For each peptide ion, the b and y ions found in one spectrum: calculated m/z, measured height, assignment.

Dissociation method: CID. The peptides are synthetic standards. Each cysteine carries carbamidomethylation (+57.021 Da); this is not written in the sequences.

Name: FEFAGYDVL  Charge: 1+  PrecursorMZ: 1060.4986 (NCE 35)
424.187/3 b3
495.224/2 b4
509.261/2 y4
552.245/3 b5
566.282/2 y5
637.319/6 y6
715.309/15 b6
784.388/19 y7
830.336/22 b7
913.430/1 y8
929.404/100 b8

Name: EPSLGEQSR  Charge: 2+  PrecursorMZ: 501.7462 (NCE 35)
175.119/4 y1
227.103/1 b2
260.130/1 y4^2+
262.151/22 y2
288.640/1 y5^2+
314.135/1 b3
345.182/3 y6^2+
388.698/36 y7^2+
390.210/38 y3
427.219/1 b4
437.225/1 y8^2+
484.240/32 b5
519.252/15 y4
576.274/100 y5
613.283/1 b6
689.358/9 y6
741.341/1 b7
776.390/5 y7
828.373/1 b8
873.442/1 y8

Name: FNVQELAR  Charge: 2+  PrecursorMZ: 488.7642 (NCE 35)
175.119/10 y1
244.645/1 y4^2+
246.156/22 y2
262.119/82 b2
308.674/1 y5^2+
358.208/9 y6^2+
359.240/26 y3
361.187/34 b3
415.230/4 y7^2+
489.246/1 b4
616.341/90 y5
618.288/7 b5
715.410/100 y6
731.372/6 b6
802.409/6 b7
829.453/7 y7

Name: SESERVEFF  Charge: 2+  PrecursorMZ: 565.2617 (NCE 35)
166.086/10 y1
217.082/14 b2
295.132/1 b5^2+
304.114/2 b3
313.155/68 y2
344.667/1 b6^2+
409.188/3 b7^2+
433.157/2 b4
442.197/8 y3
457.224/4 y7^2+
482.722/69 b8^2+
521.746/1 y8^2+
541.266/5 y4
589.258/9 b5
688.326/22 b6
697.367/6 y5
817.369/100 b7
826.409/4 y6
913.441/49 y7
964.437/72 b8
1042.484/1 y8

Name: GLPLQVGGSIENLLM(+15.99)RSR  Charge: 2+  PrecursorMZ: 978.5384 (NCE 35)
381.250/7 b4
418.252/10 y3
509.308/12 b5
565.287/6 y4
574.316/5 y9^2+
608.377/31 b6
646.343/10 y11^2+
665.398/11 b7
674.854/12 y12^2+
678.372/5 y5
722.420/12 b8
724.388/18 y13^2+
788.417/16 y14^2+
791.456/24 y6
809.452/11 b9
847.967/18 b16^2+
891.483/6 b17^2+
893.486/53 y16^2+
905.499/100 y7
922.536/27 b10
1034.541/26 y8
1051.578/42 b11
1147.625/10 y9
1165.621/9 b12
1234.657/6 y10
1278.705/11 b13
1291.679/9 y11
1348.700/15 y12
1391.789/7 b14
1447.769/6 y13
1538.825/3 b15
1688.911/1 y15
1694.926/7 b16
1781.958/15 b17